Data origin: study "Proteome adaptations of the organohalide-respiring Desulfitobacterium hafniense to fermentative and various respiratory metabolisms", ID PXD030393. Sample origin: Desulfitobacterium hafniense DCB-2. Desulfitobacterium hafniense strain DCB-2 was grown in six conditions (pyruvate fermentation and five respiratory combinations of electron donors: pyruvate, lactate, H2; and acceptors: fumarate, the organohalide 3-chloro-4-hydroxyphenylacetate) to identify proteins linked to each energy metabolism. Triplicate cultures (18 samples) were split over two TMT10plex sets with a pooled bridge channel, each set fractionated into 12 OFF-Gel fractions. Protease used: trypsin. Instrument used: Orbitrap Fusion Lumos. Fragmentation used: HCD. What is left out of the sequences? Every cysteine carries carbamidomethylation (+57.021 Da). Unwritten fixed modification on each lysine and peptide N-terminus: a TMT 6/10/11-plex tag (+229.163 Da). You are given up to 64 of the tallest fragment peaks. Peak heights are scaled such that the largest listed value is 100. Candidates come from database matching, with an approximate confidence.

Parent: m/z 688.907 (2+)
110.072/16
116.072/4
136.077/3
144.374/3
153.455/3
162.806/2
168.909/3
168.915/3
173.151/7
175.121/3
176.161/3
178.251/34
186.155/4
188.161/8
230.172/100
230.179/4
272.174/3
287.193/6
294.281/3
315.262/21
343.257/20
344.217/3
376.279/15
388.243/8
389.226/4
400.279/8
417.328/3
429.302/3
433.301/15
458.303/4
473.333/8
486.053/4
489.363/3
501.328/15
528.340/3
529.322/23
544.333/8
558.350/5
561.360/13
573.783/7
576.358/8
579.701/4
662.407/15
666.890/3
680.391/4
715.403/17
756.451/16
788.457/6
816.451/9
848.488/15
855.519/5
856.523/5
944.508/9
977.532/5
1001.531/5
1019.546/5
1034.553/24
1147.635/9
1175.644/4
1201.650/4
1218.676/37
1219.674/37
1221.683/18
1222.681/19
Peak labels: {"y1": 376.279, "y2": 433.301, "y3": 561.360, "y4": 662.407, "y5": 848.488, "y6": 977.532, "y7": 1034.553, "b1": 343.257, "b2": 400.279, "b3": 529.322, "b4": 715.403, "b5": 816.451, "b6": 944.508, "b7": 1001.531, "y3-NH3": 544.333, "a1": 315.262, "a3": 501.328, "a5": 788.457, "parent-NH3(2+)": 680.391, "intact tag": 230.172}
Likeliest peptide: LGEWTQGK
Conf.: 0.99
Calculated monoisotopic mass: 1375.7865 Da
Share of listed intensity explained: 51%
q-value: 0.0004
Protein match: Leucine--tRNA ligase (leuS, B8FUR3)
Species: Desulfitobacterium hafniense
Order taken from the database: none